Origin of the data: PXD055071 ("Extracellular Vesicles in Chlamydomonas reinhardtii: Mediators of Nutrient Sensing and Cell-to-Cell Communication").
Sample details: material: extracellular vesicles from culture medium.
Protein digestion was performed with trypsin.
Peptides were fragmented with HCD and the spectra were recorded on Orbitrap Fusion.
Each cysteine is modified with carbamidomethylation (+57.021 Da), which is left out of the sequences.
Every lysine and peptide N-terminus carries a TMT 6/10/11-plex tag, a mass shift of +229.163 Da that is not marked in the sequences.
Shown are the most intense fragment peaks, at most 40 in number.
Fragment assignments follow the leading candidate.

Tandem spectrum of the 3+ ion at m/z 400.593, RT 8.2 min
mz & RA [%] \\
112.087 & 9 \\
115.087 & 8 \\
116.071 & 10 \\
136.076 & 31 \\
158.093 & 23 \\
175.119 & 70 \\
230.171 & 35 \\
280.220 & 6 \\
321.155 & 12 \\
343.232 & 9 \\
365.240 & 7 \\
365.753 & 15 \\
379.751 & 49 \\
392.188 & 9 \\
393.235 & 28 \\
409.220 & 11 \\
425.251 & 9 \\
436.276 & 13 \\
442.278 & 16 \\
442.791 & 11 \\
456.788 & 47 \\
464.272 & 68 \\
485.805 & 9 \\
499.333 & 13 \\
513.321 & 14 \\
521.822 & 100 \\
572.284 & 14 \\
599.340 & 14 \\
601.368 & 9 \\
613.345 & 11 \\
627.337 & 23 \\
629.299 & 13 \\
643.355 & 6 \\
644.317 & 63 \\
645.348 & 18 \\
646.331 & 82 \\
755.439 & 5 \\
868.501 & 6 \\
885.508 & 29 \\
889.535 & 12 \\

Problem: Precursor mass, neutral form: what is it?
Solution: 1198.757 Da, calculated as (m/z − 1.00728) × 3.

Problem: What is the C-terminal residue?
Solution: Arginine (R).

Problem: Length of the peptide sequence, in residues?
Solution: 7 amino acid residues.

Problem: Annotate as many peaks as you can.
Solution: 175.119 (y1); 442.278 (y4); 613.345 (y6); 379.751 (b3^2+); 456.788 (b5^2+); 158.093 (y1-NH3); 425.251 (y4-NH3); 112.087 (imm. R-NH3); 230.171 (tag ion)

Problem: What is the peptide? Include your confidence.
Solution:
#1 KGNPGLR (confidence 98%)

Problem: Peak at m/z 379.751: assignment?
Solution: What appears at m/z 379.751 is b3^2+, namely the first 3 residues (KGN), charge 2+.

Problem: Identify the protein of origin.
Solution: Acyl-CoA oxidase (CHLRE_16g695100v5, A0A2K3CS90), residues 251 to 257.

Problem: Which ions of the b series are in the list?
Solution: b3 and b5.

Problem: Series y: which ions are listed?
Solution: y1, y4 and y6.